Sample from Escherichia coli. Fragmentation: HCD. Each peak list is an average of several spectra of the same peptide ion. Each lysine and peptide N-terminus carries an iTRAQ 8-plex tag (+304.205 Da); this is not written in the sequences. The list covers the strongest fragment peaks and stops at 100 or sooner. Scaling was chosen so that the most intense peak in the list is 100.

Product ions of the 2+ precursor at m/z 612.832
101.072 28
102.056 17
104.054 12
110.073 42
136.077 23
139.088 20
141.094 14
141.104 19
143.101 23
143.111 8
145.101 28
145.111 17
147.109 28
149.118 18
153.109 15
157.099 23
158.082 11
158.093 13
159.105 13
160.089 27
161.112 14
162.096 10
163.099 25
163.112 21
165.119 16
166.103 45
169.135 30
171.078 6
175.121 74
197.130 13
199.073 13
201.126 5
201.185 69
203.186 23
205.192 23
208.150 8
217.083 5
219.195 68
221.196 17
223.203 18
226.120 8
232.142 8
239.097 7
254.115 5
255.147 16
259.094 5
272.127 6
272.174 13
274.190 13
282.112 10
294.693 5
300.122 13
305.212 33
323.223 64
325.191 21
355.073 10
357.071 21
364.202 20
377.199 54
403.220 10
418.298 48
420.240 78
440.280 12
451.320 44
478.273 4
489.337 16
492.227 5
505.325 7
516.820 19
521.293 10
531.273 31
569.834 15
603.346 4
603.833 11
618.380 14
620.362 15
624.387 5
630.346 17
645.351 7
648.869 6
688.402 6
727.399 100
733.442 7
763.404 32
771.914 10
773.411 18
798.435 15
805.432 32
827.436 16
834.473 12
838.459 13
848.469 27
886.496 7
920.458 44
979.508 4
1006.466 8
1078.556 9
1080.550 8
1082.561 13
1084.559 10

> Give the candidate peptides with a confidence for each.
DTVIDMAR, high

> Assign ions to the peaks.
175.121 → y1
377.199 → y3
492.227 → y4
805.432 → y7
403.220 → y7^2+
420.240 → b1
521.293 → b2
620.362 → b3
733.442 → b4
848.469 → b5
979.508 → b6
158.093 → y1-17
603.833 → prec-18^2+
104.054 → immonium M
305.212 → cleaved tag

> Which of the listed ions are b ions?
b1, b2, b3, b4, b5 and b6.

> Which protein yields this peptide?
Phosphoglycerol transferase I (mdoB, P39401), residues 600 to 607.

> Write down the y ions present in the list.
y1, y3, y4 and y7.

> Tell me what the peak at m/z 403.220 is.
m/z 403.220 is labelled y7^2+, which refers to the last 7 residues (TVIDMAR), charge 2+.